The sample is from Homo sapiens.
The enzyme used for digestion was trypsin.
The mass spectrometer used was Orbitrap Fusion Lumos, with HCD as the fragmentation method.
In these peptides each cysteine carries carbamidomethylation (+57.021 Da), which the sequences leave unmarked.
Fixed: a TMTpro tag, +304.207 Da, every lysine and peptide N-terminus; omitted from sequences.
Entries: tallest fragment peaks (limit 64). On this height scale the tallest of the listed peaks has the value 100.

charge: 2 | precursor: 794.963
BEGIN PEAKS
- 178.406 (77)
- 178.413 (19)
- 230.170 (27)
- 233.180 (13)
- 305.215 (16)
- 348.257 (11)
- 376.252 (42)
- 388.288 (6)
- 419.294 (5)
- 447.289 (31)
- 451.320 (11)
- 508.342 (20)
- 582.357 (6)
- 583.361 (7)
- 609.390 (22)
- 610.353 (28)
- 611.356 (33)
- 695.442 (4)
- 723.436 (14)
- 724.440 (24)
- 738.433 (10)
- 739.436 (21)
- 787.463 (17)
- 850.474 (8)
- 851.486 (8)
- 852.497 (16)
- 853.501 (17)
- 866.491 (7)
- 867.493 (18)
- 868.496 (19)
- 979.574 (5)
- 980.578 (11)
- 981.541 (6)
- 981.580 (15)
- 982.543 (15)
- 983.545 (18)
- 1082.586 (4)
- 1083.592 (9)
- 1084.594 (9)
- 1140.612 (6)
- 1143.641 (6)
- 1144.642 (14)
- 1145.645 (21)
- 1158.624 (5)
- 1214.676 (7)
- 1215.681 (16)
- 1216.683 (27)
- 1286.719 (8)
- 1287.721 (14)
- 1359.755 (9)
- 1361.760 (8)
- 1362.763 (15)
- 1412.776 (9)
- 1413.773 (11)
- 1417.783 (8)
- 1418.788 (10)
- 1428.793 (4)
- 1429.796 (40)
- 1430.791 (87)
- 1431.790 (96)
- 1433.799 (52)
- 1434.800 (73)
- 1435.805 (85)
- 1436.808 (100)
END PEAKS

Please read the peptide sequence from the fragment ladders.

The precursor at m/z 794.963 with charge 2+ has a neutral mass of 1587.911 Da.

From the C-terminus, the y series, with water plus one proton (19.018) as its origin:
y1 451.320: +432.302 = K(+304.21)
y2 508.342: +57.022 = G
y3 609.390: +101.048 = T
y4 738.433: +129.043 = E
y5 866.491: +128.058 = Q
y6 979.574: +113.083 = L/I
How far from the last y ion to MH+? 609.34 = unidentified residues

b series, read from the N-terminus, beginning at a proton (1.007):
b1 376.252: +375.245 = A with the terminal +304.21
b2 447.289: +71.037 = A
b3 610.353: +163.064 = Y
b4 723.436: +113.083 = L/I

AAYLQETGK, calculated mass 1587.912 Da, is the peptide that was matched. Caveat: nothing in these steps tells L from I.

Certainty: 99%
Marked peaks:
mz,ion
376.252,b1
447.289,b2
610.353,b3
609.390,y3
508.342,y2
305.215,tag ion
723.436,b4
451.320,y1
348.257,a1
738.433,y4
866.491,y5
582.357,a3
419.294,a2
979.574,y6
695.442,a4